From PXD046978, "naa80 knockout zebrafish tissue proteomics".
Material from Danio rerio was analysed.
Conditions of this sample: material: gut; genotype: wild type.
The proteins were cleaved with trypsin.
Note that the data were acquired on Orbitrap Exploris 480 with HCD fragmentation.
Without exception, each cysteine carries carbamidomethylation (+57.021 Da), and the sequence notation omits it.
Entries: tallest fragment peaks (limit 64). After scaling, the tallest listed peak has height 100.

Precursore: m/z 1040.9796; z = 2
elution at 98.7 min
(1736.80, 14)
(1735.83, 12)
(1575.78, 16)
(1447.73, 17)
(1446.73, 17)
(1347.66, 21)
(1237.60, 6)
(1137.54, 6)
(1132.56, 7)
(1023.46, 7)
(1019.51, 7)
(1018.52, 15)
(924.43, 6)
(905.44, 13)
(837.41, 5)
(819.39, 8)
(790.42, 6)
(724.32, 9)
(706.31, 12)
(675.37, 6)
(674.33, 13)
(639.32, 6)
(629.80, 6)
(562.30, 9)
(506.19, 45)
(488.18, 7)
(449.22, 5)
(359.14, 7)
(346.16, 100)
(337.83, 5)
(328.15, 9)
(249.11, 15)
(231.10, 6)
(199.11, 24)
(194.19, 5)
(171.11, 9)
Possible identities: {"LPHDVIDDINSGAVECPTE": "99%"}
Modifications: only the fixed ones
Molecular formula: C87H137N23O34S
Explained intensity: 80%
Cleavages seen: 11 of 18
Taxon: Danio rerio
Observed mass: 2079.945 Da
Residues the ladder does not order: L1-V5, S11-A13, T18-E19
Fragment matches: AV internal 171.11; PT internal 199.11; y2-H2O 231.10; y2 249.11; y3-H2O 328.15; y3 346.16; CPT internal 359.14; PHDV internal 449.22; y4-H2O 488.18; y4 506.19; b5 562.30; b12-H2O^2+ 629.80; b13^2+ 674.33; b6 675.37; b7 790.42; b8 905.44; b9 1018.52; b10 1132.56; b13 1347.66; b14 1446.73; b14 isotope 1447.73; b15 1575.78; b16 1735.83